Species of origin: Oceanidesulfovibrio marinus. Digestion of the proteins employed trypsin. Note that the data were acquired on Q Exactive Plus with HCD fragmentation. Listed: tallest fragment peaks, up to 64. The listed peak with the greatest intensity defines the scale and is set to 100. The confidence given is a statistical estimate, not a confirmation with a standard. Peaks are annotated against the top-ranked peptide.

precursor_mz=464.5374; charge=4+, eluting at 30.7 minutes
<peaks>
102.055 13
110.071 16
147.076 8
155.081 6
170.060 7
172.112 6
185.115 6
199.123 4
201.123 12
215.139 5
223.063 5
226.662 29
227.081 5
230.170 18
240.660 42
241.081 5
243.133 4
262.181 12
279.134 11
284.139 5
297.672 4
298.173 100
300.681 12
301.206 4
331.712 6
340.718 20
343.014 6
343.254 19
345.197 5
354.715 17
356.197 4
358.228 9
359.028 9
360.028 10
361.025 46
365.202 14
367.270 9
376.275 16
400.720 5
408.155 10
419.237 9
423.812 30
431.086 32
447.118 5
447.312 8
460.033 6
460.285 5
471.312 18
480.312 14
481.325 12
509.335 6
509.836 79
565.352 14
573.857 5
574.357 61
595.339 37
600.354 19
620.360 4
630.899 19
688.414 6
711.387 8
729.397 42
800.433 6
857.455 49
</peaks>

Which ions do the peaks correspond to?
- y1 +K[TMT6plex], 376.275
- y2++ +K[TMT6plex], 367.270
- y3++ +L, 423.812
- y4++ +D, 481.325
- y5++ +G, 509.836
- y6++ +E, 574.357
- y7++ +L, 630.899
- y8++ +D, 688.414
- b1 +[TMT6plex]-L, 343.254
- b2 +H, 480.312
- b2++, 240.660
- b3 +D, 595.339
- b3++, 298.173
- b4++ +L, 354.715
- b5++ +E, 419.237
- y6-H2O++, 565.352
- precursor-H2O++++, 460.033
- LE-CO internal, 215.139
- LE internal, 243.133
- immonium E, 102.055
- immonium H, 110.071
- whole tag, 230.170
- precursor-H2O++++ 13C, 460.285

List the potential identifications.
[TMT6plex]-LHDLEGDLK[TMT6plex]K[TMT6plex] (99%)